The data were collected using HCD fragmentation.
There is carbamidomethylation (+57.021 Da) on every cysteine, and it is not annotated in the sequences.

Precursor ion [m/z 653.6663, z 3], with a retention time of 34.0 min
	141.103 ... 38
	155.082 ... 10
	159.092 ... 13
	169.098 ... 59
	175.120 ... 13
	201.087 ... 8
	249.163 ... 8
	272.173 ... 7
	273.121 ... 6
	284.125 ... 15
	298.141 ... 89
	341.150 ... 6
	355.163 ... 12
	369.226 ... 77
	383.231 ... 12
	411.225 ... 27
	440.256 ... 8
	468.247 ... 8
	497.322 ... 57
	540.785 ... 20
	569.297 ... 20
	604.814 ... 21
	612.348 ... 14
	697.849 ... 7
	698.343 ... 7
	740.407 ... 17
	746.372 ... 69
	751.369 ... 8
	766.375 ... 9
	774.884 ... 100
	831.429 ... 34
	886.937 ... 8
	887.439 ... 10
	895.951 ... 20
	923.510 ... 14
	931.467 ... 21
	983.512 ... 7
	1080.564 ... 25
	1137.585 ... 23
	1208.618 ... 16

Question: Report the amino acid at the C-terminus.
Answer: Arginine, symbol R.

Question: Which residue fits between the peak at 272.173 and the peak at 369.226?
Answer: Here the gap is 97.053, a match for proline (P) with its residue mass of 97.053.

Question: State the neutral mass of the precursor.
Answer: 1957.977 Da, calculated as (m/z − 1.00728) × 3.

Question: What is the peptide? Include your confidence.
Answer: PAELGPGEAGPGWQDKPPR
Est. probability: 0.99
Close rivals: none found

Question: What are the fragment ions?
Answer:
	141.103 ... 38 a2
	155.082 ... 10 internal-GP
	159.092 ... 13 imm W
	169.098 ... 59 b2
	175.120 ... 13 y1
	201.087 ... 8 internal-AE
	249.163 ... 8 y4²⁺
	272.173 ... 7 y2
	273.121 ... 6 ?
	284.125 ... 15 internal-PGE
	298.141 ... 89 b3
	341.150 ... 6 internal-GPGE
	355.163 ... 12 internal-PGEA
	369.226 ... 77 y3
	383.231 ... 12 a4
	411.225 ... 27 b4
	440.256 ... 8 ?
	468.247 ... 8 b5
	497.322 ... 57 y4
	540.785 ... 20 y9²⁺
	569.297 ... 20 y10²⁺
	604.814 ... 21 y11²⁺
	612.348 ... 14 y5
	697.849 ... 7 y13²⁺
	698.343 ... 7 ?
	740.407 ... 17 y6
	746.372 ... 69 y14²⁺
	751.369 ... 8 b8
	766.375 ... 9 y15-NH3²⁺
	774.884 ... 100 y15²⁺
	831.429 ... 34 y16²⁺
	886.937 ... 8 y17-H2O²⁺
	887.439 ... 10 y17-NH3²⁺
	895.951 ... 20 y17²⁺
	923.510 ... 14 ?
	931.467 ... 21 y18²⁺
	983.512 ... 7 y8
	1080.564 ... 25 y9
	1137.585 ... 23 y10
	1208.618 ... 16 y11